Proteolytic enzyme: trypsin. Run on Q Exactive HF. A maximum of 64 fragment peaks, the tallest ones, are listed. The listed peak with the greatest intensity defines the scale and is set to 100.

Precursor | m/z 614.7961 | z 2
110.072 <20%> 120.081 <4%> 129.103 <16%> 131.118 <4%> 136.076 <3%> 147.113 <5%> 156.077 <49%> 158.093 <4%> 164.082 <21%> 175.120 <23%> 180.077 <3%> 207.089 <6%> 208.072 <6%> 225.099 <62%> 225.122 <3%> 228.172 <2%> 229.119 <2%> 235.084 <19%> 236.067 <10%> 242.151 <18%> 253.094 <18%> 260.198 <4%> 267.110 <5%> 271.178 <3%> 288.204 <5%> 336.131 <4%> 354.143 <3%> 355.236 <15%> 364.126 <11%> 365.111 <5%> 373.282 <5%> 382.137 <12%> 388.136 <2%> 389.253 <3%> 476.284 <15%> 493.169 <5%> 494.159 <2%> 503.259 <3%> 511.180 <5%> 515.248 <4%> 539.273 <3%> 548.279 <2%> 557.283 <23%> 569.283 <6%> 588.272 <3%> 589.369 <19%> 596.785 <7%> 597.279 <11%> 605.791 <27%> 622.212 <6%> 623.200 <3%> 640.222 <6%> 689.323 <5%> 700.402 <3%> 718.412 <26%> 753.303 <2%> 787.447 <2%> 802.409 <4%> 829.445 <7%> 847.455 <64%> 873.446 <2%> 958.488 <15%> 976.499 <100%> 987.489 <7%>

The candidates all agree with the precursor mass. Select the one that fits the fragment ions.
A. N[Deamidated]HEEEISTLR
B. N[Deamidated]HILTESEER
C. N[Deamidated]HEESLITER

A (N[Deamidated]HEEEISTLR).

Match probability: 99%
Assignments:
mz,ion
976.499,y8
847.455,y7
225.099,a2
605.791,prec-H2O^2
718.412,y6
557.283,y9^2
175.120,y1
110.072,imm. H
589.369,y5
235.084,b2-H2O
253.094,b2
476.284,y4
958.488,y8-H2O
382.137,b3
364.126,b3-H2O
236.067,b2-NH3
829.445,y7-H2O
640.222,b5
622.212,b5-H2O
493.169,b4-H2O
365.111,b3-NH3
288.204,y2
511.180,b4
267.110,internal-HE
158.093,y1-NH3
389.253,y3
623.200,b5-NH3
271.178,y2-NH3
700.402,y6-H2O
354.143,a3
548.279,y9-H2O^2
753.303,b6
388.136,internal-EEE
494.159,b4-NH3